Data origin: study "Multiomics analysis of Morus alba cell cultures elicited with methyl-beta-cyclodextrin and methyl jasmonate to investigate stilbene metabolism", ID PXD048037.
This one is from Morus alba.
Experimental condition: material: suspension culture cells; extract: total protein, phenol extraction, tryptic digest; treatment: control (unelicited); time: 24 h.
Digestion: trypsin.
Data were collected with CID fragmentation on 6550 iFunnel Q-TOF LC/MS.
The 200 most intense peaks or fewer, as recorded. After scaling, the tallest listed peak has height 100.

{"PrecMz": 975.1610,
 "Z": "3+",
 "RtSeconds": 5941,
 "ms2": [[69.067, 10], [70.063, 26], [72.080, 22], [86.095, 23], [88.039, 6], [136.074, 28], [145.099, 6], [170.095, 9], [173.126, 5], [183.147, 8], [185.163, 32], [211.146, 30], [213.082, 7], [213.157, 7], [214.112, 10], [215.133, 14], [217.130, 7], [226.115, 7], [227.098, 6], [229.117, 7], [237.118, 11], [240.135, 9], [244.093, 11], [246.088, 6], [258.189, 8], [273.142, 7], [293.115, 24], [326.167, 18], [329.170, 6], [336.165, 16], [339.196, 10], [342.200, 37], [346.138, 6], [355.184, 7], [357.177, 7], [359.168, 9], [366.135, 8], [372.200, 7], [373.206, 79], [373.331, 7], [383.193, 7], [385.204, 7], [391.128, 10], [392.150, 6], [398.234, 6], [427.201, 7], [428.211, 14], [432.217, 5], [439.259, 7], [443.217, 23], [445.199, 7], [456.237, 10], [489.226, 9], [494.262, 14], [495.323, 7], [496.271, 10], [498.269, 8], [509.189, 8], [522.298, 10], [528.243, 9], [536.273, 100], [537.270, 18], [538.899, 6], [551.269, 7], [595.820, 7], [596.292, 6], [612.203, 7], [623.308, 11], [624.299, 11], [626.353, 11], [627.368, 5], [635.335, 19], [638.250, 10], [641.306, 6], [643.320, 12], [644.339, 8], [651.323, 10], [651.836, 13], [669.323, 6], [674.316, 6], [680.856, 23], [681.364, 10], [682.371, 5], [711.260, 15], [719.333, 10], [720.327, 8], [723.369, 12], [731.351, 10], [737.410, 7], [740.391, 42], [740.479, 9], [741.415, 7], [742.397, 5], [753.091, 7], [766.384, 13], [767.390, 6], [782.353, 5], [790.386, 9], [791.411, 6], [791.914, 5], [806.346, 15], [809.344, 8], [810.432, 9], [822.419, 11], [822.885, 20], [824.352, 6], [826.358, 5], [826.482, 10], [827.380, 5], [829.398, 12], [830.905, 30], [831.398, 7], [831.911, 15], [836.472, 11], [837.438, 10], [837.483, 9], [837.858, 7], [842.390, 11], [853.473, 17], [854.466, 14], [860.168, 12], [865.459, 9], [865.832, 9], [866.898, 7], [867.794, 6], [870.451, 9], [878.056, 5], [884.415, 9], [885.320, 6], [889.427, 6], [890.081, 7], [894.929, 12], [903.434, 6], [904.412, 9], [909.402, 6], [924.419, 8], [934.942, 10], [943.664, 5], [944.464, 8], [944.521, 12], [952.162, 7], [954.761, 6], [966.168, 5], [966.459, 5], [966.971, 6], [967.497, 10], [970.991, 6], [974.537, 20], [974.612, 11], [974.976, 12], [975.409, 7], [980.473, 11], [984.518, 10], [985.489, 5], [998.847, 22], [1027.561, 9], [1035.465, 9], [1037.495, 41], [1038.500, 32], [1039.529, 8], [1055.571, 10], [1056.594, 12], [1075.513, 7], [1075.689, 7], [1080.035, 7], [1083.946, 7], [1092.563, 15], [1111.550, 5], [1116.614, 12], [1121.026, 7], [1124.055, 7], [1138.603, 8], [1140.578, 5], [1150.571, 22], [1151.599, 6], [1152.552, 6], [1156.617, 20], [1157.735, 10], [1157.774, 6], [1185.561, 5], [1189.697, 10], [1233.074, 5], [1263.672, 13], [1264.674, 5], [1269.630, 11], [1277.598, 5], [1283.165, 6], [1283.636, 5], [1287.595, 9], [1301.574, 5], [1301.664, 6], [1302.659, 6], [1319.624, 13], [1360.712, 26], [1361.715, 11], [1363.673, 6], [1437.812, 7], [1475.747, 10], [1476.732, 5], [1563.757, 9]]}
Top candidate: VIENANVIMATYEDPLLGDVMVYPEK, probability 0.99
Elemental formula: C131H207N29O42S2 | Theoretical neutral mass: 2922.4395 Da | Error: +7.4 ppm | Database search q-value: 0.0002 | Stretches of unproven order: V1-I2, A5-V7, Y12-E13, P24-K26
Peaks accounted for: 373.206 -> y3; 536.273 -> y4; 635.335 -> y5; 766.384 -> y6; 865.459 -> y7; 980.473 -> y8; 1037.495 -> y9; 1150.571 -> y10; 1263.672 -> y11; 1360.712 -> y12; 680.856 -> y12++; 1475.747 -> y13; 884.415 -> y15++; 934.942 -> y16++; 213.157 -> b2; 342.200 -> b3; 456.237 -> b4; 740.391 -> b7; 853.473 -> b8; 984.518 -> b9; 1055.571 -> b10; 1156.617 -> b11; 1563.757 -> b14; 623.308 -> b6-H2O; 624.299 -> b6-NH3; 723.369 -> b7-NH3; 967.497 -> b9-NH3; 1138.603 -> b11-H2O; 1301.664 -> b12-H2O; 1302.659 -> b12-NH3; 185.163 -> a2; 1027.561 -> a10; 183.147 -> internal PL-CO; 211.146 -> internal PL; 244.093 -> internal EN; 293.115 -> internal YE; 326.167 -> internal DPL; 357.177 -> internal IEN; 385.204 -> internal LGDV; 428.211 -> internal IENA; 496.271 -> internal PLLGD; 509.189 -> internal TYED; 70.063 -> imm. P; 72.080 -> imm. V; 86.095 -> imm. L/I; 88.039 -> imm. D; 136.074 -> imm. Y; 767.390 -> y6 M+1; 1038.500 -> y9 M+1; 1264.674 -> y11 M+1; 1361.715 -> y12 M+1